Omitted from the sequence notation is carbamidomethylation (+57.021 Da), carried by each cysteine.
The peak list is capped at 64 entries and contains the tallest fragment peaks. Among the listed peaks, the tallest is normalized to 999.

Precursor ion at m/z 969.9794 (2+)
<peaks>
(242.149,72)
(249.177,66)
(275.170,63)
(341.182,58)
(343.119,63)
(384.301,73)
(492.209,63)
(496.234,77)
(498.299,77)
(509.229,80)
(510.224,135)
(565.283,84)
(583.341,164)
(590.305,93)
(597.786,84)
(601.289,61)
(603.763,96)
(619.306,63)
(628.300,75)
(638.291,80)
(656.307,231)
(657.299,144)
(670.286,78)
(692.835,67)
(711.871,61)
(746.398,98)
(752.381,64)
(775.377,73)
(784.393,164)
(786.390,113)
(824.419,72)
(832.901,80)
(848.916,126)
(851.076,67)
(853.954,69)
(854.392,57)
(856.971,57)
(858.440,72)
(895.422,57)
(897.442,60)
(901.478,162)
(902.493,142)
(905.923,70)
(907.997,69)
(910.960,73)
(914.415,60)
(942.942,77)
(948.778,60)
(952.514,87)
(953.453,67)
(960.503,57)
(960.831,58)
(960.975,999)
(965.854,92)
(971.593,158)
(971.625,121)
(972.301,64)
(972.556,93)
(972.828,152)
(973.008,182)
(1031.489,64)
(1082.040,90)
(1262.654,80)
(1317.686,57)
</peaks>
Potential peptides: {"EIEHFFQVYKDLENK": "fairly high, 90%"}
Modifications: none | Formula: C90H131N21O27 | Theoretical neutral mass: 1937.9523 Da | Source protein: Inorganic pyrophosphatase (ppa, A0A444W3E8) | Residues whose order the peaks leave open: E1-I2, F6-Y9, K10-L12, E13-K15
What each peak is:
960.98  p-H2O 2+
656.31  b5
784.39  y12 2+
848.92  y13 2+
746.40  y6
509.23  b4
638.29  b5-H2O
628.30  a5
775.38  b12 2+
601.29  y5-NH3
914.42  b7-NH3

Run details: Derived from Flavobacterium sp. F52. Conditions of this sample: material: whole cells; medium: minimal A medium with glucose. Proteins were proteolysed with trypsin. The instrument was Orbitrap Fusion.